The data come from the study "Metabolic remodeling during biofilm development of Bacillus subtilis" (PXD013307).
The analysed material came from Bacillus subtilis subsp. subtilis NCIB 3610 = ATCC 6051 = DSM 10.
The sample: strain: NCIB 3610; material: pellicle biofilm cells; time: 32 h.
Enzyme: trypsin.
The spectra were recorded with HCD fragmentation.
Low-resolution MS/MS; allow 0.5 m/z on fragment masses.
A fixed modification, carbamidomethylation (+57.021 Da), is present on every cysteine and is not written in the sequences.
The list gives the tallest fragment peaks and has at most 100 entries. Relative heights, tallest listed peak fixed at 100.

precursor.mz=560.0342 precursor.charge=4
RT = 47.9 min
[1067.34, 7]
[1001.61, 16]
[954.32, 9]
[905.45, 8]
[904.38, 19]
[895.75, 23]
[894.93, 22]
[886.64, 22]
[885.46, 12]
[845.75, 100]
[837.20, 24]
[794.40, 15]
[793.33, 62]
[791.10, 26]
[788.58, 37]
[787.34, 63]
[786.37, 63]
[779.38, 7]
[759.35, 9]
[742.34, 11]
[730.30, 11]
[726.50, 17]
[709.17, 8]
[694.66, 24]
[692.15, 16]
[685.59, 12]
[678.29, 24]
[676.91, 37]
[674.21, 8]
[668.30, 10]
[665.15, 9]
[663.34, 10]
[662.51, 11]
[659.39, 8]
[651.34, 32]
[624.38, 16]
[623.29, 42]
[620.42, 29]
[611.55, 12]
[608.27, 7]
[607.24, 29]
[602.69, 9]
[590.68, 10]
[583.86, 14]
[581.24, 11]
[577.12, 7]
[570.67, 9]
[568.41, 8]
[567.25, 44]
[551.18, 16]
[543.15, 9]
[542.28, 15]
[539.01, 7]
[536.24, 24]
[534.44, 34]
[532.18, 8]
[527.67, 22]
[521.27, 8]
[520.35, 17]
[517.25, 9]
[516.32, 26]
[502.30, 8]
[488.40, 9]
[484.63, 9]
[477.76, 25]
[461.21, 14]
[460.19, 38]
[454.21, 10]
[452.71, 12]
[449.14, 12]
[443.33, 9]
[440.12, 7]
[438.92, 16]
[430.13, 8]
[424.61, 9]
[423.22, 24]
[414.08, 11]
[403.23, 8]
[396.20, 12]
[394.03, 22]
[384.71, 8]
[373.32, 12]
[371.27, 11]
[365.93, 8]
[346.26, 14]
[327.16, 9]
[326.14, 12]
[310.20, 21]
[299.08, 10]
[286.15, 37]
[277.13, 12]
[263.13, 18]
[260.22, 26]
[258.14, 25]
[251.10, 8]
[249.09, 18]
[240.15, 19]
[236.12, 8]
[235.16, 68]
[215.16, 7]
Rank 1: DGLYVNGMHHDLVYYSLLK (very high, 99%)
Chemical formula: C103H153N25O29S; Calculated monoisotopic mass: 2236.0987 Da; Backbone bonds with an ion: 11 of 18; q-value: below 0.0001
Annotated peaks: a3 258.14; y2 260.22; b3 286.15; y3 373.32; b4 449.14; y4 460.19; y4 13C 461.21; b14^3 539.01; b11^2 620.42; y5 623.29; y5 13C 624.38; y16^3 651.34; b12^2 676.91; y11^2 694.66; b13^2 726.50; y13-H2O^2 779.38; y6 786.37; y14^2 845.75; y7 885.46; y15^2 894.93